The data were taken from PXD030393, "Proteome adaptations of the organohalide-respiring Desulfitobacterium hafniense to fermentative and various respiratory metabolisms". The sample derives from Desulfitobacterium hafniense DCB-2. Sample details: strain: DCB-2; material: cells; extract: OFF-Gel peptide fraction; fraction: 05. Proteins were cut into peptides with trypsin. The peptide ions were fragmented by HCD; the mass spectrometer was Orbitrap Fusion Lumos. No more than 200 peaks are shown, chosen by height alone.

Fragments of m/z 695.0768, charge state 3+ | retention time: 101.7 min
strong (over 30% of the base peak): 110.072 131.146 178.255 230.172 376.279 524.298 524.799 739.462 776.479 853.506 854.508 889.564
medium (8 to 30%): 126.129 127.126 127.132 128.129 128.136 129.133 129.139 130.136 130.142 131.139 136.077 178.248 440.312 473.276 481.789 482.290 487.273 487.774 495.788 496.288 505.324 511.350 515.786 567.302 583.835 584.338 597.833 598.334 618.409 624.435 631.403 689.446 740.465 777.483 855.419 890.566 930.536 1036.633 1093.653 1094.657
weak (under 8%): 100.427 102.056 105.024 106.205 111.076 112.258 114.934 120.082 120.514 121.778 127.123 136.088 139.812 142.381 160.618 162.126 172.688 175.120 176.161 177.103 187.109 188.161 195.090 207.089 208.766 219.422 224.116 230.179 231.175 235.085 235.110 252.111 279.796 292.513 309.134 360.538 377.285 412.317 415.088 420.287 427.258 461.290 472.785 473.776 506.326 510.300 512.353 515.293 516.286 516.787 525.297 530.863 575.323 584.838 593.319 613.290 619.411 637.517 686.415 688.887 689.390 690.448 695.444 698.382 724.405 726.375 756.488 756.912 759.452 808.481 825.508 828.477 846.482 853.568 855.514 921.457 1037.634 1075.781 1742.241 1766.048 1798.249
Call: [+229.1629]-PIALDNHGFISALEK[+229.1629] (99%)
Modified residues: a TMT 6/10/11-plex tag on the N-terminus and a TMT 6/10/11-plex tag on K15
Share of listed intensity explained: 76%
Bond coverage: 13 of 14
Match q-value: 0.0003
From protein: histidine kinase (Dhaf_2790, B8FX95)
Residues: 252-266
Taxon: Desulfitobacterium hafniense
Measured neutral mass: 2082.209 Da
Order not fixed by the main ion series: P1-I2
Assignments: [(102.06, "immonium E"), (110.07, "immonium H"), (111.08, "immonium H iso1"), (120.08, "immonium F"), (126.13, "reporter ion"), (127.12, "reporter ion"), (127.13, "reporter ion"), (127.13, "reporter ion"), (128.13, "reporter ion"), (128.14, "reporter ion"), (129.13, "reporter ion"), (129.14, "reporter ion"), (130.14, "reporter ion"), (130.14, "reporter ion"), (131.14, "reporter ion"), (131.15, "reporter ion"), (195.09, "int HG"), (224.12, "int NH-CO"), (230.17, "cleaved tag"), (231.18, "cleaved tag iso1"), (252.11, "int NH"), (309.13, "int NHG"), (376.28, "y1"), (377.29, "y1 iso1"), (412.32, "a2"), (440.31, "b2"), (487.27, "b7-NH3²⁺"), (487.77, "b7-NH3²⁺ iso1"), (495.79, "b7²⁺"), (496.29, "b7²⁺ iso1"), (505.32, "y2"), (506.33, "y2 iso1"), (511.35, "b3"), (512.35, "b3 iso1"), (515.29, "b8-H2O²⁺"), (515.79, "b8-NH3²⁺"), (516.29, "b8-NH3²⁺ iso1"), (516.79, "b8-NH3²⁺ iso2"), (524.30, "b8²⁺"), (524.80, "b8²⁺ iso1"), (525.30, "b8²⁺ iso2"), (597.83, "b9²⁺"), (598.33, "b9²⁺ iso1"), (618.41, "y3"), (619.41, "y3 iso1"), (624.44, "b4"), (688.89, "b11-H2O²⁺"), (689.45, "y4"), (690.45, "y4 iso1"), (724.41, "b12-H2O²⁺"), (739.46, "b5"), (740.47, "b5 iso1"), (759.45, "y5-NH3"), (776.48, "y5"), (777.48, "y5 iso1"), (825.51, "a6"), (853.51, "b6"), (854.51, "b6 iso1"), (855.51, "b6 iso2"), (889.56, "y6"), (890.57, "y6 iso1"), (1036.63, "y7"), (1037.63, "y7 iso1"), (1093.65, "y8"), (1094.66, "y8 iso1")]